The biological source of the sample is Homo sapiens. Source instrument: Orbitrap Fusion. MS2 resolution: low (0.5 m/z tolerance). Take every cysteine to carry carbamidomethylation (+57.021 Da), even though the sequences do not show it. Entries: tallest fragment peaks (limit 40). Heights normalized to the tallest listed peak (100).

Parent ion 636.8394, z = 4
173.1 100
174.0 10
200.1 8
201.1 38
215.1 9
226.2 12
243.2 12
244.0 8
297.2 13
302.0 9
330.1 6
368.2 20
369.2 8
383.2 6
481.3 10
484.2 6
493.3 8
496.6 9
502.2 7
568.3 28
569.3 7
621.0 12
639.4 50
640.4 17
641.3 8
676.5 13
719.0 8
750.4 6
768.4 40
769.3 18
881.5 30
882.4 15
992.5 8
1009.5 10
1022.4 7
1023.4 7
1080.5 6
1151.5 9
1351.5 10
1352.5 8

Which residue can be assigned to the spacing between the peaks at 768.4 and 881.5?
Here the gap is 113.1, a match for leucine or isoleucine (L/I) with its residue mass of 113.1.

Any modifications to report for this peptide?
Yes, report a heavy SILAC label on K10 and a heavy SILAC label on K24.

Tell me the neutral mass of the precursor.
Subtract 1.00728 from the m/z and multiply the result by 4: 2543.328 Da.

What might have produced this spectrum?
SLEGDLEDLK[Label:13C(6)15N(2)]DQIAQLEASLAAAK[Label:13C(6)15N(2)] [99%]

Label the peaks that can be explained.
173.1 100 a2
174.0 10 ?
200.1 8 ?
201.1 38 b2
215.1 9 ?
226.2 12 y2
243.2 12 ?
244.0 8 ?
297.2 13 y3
302.0 9 ?
330.1 6 b3
368.2 20 y4
369.2 8 ?
383.2 6 ?
481.3 10 y5
484.2 6 b5-H2O
493.3 8 ?
496.6 9 ?
502.2 7 b5
568.3 28 y6
569.3 7 y6 isotope
621.0 12 ?
639.4 50 y7
640.4 17 y7 isotope
641.3 8 ?
676.5 13 b12++
719.0 8 y14++
750.4 6 y8-H2O
768.4 40 y8
769.3 18 y8 isotope
881.5 30 y9
882.4 15 y9 isotope
992.5 8 y10-NH3
1009.5 10 y10
1022.4 7 y19++
1023.4 7 ?
1080.5 6 ?
1151.5 9 b22-H2O++ or b22-NH3++
1351.5 10 b12
1352.5 8 b12 isotope

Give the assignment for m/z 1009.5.
The annotation at m/z 1009.5 is y10, which stands for the last 10 residues (QLEASLAAAK), charge 1+.

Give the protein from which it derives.
Lamin-B1 (LMNB1, P20700), residues 158 to 181.

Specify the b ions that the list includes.
b2, b3, b5 and b12.